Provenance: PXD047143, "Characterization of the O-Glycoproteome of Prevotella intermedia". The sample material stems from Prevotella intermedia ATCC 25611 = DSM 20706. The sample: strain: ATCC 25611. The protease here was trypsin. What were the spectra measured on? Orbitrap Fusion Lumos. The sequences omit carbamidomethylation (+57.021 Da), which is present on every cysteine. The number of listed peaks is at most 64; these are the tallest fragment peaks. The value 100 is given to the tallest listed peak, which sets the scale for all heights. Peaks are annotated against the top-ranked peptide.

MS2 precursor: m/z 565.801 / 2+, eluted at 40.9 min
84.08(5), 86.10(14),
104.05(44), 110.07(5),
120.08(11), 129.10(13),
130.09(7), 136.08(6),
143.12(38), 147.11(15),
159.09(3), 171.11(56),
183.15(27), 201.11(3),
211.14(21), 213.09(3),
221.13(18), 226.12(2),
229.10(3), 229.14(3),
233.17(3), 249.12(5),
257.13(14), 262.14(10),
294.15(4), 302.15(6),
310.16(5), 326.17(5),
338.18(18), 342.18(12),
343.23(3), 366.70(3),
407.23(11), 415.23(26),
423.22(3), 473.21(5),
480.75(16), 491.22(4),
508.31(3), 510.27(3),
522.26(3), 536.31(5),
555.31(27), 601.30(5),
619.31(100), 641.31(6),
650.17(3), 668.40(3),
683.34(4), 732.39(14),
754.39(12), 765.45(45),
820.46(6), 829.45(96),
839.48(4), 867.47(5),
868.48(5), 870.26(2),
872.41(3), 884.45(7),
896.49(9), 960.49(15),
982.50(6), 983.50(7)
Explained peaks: 147.11 y1 +K | 294.15 y2 +M(ox) | 407.23 y3 +L | 522.26 y4 +D | 619.31 y5 +P | 310.16 y5++ | 732.39 y6 +L | 366.70 y6++ | 829.45 y7 +P | 415.23 y7++ | 960.49 y8 +M | 480.75 y8++ | 171.11 b2 +AV | 302.15 b3 +M | 129.10 y1-H2O | 130.09 y1-NH3 | 343.23 y3-CH4SO | 555.31 y5-CH4SO | 601.30 y5-H2O | 668.40 y6-CH4SO | 765.45 y7-CH4SO | 896.49 y8-CH4SO | 143.12 a2 | 183.15 PL-CO internal | 201.11 MP-CO internal | 211.14 PL internal | 213.09 PD internal | 229.10 MP internal | 326.17 LPD internal | 342.18 MPL internal | 423.22 PLPD internal | 473.21 PDLM(ox) internal | 536.31 PLPDL internal | 683.34 PLPDLM(ox) internal | 84.08 imm. K-NH3 | 86.10 imm. L/I | 104.05 imm. M
Possible identities:
#1 AVMPLPDLM(ox)K, 0.99
Modified residues: oxidation on M9
Calculated monoisotopic mass: 1129.5875 Da
Bond coverage: 8 of 9
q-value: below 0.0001
From protein: Ribosomal RNA small subunit methyltransferase G (rsmG, A0A2G8I8A8)
Protein positions: 137-146
Taxon: Prevotella intermedia
Residues the ladder does not order: A1-V2